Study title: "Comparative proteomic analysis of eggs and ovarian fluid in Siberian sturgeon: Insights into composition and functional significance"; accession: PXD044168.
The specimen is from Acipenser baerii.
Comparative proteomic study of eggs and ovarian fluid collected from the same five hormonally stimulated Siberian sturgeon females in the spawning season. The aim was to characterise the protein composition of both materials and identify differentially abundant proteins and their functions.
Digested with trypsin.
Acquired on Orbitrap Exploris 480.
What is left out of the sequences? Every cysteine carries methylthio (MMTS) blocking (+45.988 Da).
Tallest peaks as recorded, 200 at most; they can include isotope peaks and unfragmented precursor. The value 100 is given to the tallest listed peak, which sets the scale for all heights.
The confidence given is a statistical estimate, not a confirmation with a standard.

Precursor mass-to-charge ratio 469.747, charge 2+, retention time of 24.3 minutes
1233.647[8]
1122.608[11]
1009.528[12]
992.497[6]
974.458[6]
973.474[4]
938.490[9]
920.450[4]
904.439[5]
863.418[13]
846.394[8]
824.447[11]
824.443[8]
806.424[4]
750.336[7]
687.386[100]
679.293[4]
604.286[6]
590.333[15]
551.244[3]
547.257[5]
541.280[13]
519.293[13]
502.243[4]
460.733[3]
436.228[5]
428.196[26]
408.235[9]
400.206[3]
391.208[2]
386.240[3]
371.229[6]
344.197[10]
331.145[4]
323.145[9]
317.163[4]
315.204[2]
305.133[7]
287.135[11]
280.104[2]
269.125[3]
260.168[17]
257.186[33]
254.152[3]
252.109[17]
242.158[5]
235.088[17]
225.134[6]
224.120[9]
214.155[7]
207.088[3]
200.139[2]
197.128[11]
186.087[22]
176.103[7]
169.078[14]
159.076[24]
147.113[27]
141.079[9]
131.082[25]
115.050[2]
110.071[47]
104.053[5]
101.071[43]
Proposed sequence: NHPAMQIK
Certainty: confident
Could also be: nothing close
Mods: none; Chemical formula: C40H67N13O11S; Calculated monoisotopic mass: 937.4804 Da; Bond coverage: 7 of 7; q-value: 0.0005; Protein: Vitellogenin (EOD39_12989, A0A662YPP2); Protein positions: 1251-1258; Measured neutral mass: 937.479 Da; Termini: one end was not made by the enzyme
Identified fragments: y1 (147.113); y4 (519.293); y5 (590.333); y6 (687.386); y6++ (344.197); y7 (824.443); b2 (252.109); b5 (551.244); b6 (679.293); y3-NH3 (371.229); b6-H2O++ (331.145); prec (938.490); int(PAMQ) (428.196); int(PAMQI) (541.280); immonium Q (101.071); immonium M (104.053); immonium H (110.071)